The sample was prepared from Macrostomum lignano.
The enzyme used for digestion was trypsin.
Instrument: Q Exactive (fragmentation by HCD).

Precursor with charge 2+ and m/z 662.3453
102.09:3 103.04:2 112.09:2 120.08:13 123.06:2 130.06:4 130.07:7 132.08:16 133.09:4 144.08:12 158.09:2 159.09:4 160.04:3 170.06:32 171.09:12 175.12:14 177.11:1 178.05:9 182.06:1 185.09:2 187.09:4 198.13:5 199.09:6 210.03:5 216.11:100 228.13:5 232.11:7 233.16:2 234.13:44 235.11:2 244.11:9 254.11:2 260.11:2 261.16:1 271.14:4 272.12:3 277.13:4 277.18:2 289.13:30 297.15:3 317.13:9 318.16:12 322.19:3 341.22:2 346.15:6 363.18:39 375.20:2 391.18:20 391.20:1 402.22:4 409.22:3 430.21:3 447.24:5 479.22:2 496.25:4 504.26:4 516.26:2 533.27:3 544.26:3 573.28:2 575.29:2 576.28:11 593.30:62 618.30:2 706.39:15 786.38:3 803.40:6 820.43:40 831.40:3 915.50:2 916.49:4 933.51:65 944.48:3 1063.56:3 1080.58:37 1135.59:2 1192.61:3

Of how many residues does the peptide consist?
10 residues in total.

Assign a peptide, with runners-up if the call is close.
[Carbamidomethyl]-WFLNLPSSFR
How sure: fairly confident, 90%

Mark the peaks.
112.09  imm(R-NH3)
120.08  imm(F)
158.09  y1-NH3
159.09  imm(W)
175.12  y1
185.09  internal PS
216.11  a1
228.13  internal LN
233.16  internal FL-CO
235.11  internal SF
254.11  internal PSS-H2O
261.16  internal FL
272.12  internal PSS
297.15  y5++
322.19  y2
341.22  internal LNL
363.18  a2
375.20  internal FLN
391.18  b2
409.22  y3
479.22  y4-NH3
496.25  y4
504.26  b3
575.29  y5-H2O
576.28  y5-NH3
593.30  y5
618.30  b4
706.39  y6
803.40  y7-NH3
820.43  y7
915.50  y8-H2O
916.49  y8-NH3
933.51  y8
1063.56  y9-NH3
1080.58  y9

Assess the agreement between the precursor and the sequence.
Compared with the calculated m/z (662.3459), the error amounts to -0.8 ppm.